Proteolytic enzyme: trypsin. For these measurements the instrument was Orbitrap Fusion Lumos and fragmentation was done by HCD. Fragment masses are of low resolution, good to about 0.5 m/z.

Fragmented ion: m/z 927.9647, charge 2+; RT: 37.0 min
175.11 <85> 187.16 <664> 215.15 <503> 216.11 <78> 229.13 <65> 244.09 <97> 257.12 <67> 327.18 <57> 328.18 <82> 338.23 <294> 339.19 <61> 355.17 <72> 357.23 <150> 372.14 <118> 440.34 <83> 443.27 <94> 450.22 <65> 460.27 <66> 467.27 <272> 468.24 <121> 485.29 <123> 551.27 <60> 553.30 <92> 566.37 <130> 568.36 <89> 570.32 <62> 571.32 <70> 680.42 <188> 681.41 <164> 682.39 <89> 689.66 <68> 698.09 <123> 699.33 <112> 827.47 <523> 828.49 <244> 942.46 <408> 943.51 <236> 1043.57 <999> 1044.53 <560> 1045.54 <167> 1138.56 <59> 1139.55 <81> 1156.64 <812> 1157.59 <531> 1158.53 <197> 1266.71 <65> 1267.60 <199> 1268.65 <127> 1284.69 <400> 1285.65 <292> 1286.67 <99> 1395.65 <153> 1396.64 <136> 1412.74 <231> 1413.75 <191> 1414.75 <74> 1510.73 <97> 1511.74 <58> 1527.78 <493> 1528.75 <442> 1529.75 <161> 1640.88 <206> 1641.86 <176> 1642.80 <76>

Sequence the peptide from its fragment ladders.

Precursor m/z 927.9647, charge 2+, neutral mass 1853.915 Da.

y series, read from the C-terminus, starting from water plus a proton (19.018):
y1 175.11: +156.09 = R
y2 338.23: +163.12 = Y
y3 467.27: +129.04 = E
y4 566.37: +99.10 = V
y5 680.42: +114.05 = N
y6 827.47: +147.05 = F
y7 942.46: +114.99 = D
y8 1043.57: +101.11 = T
y9 1156.64: +113.07 = L/I
y10 1284.69: +128.05 = K/Q
y11 1412.74: +128.05 = K/Q
y12 1527.78: +115.04 = D
y13 1640.88: +113.10 = L/I
Gap between the last y ion and the whole peptide (MH+): 214.04 = possibly D + V, or L/I + T

b series, reading in from the N-terminus, initial value a proton (1.007):
b2 215.15: +214.14 = possibly D + V, or L/I + T
b3 328.18: +113.03 = L/I
b4 443.27: +115.09 = D
b5 571.32: +128.05 = K/Q

What the steps support is [214.14]LD(K/Q)(K/Q)LTDFNVEYR; they leave the rest open. Each L may be isoleucine.

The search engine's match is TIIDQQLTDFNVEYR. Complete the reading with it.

214.14 = TI (calculated 214.132)
Calculated mass 1853.916 Da; observed 1853.915 Da.

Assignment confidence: 0.99
Interpreted peaks:
- 1043.57: y8
- 1156.64: y9
- 187.16: a2
- 1044.53: y8 M+1
- 1157.59: y9 M+1
- 827.47: y6
- 215.15: b2
- 1527.78: y12
- 1528.75: y12 M+1
- 942.46: y7
- 1284.69: y10
- 338.23: y2
- 1285.65: y10 M+1
- 467.27: y3
- 828.49: y6 M+1
- 943.51: y7 M+1
- 1412.74: y11
- 1640.88: y13
- 1267.60: y10-NH3
- 1413.75: y11 M+1
- 680.42: y5
- 1641.86: y13 M+1
- 1395.65: y11-NH3
- 1396.64: y11-NH3 M+1
- 566.37: y4
- 1268.65: y10-NH3 M+1
- 698.09: y11-H2O^2
- 1510.73: y12-NH3
- 443.27: b4
- 553.30: b5-H2O
- 175.11: y1
- 328.18: b3
- 1139.55: y9-NH3
- 571.32: b5
- 1266.71: y10-H2O
- 450.22: y3-NH3
- 1138.56: y9-H2O
- 1511.74: y12-NH3 M+1